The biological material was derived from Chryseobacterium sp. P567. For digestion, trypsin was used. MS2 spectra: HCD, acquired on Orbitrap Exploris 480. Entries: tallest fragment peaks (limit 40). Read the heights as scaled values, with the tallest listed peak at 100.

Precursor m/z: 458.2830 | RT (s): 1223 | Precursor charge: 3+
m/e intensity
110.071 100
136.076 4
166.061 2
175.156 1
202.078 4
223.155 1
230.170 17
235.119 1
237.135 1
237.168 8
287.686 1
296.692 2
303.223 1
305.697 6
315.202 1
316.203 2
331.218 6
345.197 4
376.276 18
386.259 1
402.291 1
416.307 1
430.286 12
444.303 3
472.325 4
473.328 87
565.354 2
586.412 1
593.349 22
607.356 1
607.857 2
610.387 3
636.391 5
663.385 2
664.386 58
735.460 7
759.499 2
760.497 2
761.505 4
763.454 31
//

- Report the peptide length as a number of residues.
  Residue count: 8.

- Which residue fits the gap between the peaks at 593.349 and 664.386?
  The separation is 71.037, consistent with alanine (A) at residue mass 71.037.

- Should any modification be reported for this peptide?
  Yes - a TMT 6/10/11-plex tag on the N-terminus and a TMT 6/10/11-plex tag on K8.

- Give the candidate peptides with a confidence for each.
  1. (tmt)-TVYAVHPK(tmt) - almost certain, 99%

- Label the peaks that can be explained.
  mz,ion
110.071,imm H
473.328,y2
664.386,b4
763.454,b5
593.349,b3
376.276,y1
230.170,intact tag
430.286,b2
237.168,y2++
735.460,a5
331.218,b1
305.697,y3++
636.391,a4
136.076,imm Y
610.387,y3
565.354,a3
402.291,a2
235.119,internal HP
303.223,a1
237.135,internal VH